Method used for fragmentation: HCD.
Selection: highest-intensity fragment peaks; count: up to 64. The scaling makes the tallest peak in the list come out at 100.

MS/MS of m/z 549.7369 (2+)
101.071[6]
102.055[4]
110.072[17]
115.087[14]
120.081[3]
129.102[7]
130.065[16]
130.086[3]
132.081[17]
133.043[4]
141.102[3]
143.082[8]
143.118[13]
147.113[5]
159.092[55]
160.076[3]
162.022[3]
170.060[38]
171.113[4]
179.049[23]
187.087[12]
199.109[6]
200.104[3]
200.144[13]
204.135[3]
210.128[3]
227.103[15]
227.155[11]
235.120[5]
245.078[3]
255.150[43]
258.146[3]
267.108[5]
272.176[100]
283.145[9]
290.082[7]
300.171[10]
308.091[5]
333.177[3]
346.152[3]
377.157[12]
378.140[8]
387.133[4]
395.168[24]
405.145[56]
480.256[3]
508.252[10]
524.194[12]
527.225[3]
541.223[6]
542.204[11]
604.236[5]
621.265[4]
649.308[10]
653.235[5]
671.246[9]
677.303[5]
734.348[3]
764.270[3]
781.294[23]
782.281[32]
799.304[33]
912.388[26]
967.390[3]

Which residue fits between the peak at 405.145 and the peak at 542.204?
Taking the difference yields 137.059, in agreement with histidine (H), residue mass 137.059.

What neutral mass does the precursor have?
Computed: 1097.459 Da. Method: (m/z − 1.00728) × 2.

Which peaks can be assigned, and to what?
y1 179.049; y2 308.091; y3 405.145; y4 542.204; y5 671.246; y6 799.304; y7 912.388; b2 300.171; y2-H2O 290.082; y3-H2O 387.133; y4-H2O 524.194; y5-H2O 653.235; y6-H2O 781.294; y6-NH3 782.281; b5-NH3 677.303; a2 272.176; precursor-NH3(2+) 541.223; internal PE-CO 199.109; internal PE 227.103; internal HP 235.120; internal EH 267.108; internal QEH-H2O 377.157; internal QEH 395.168; internal IQEH 508.252; immonium Q 101.071; immonium E 102.055; immonium H 110.072; immonium C(cam) 133.043; immonium W 159.092

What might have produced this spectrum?
1. WIQEHPEC[Carbamidomethyl] (confident, 99%)

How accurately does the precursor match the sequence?
Theoretical m/z 549.7373; mass error -0.7 ppm.

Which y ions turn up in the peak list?
y1, y2, y3, y4, y5, y6 and y7.

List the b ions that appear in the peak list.
b2.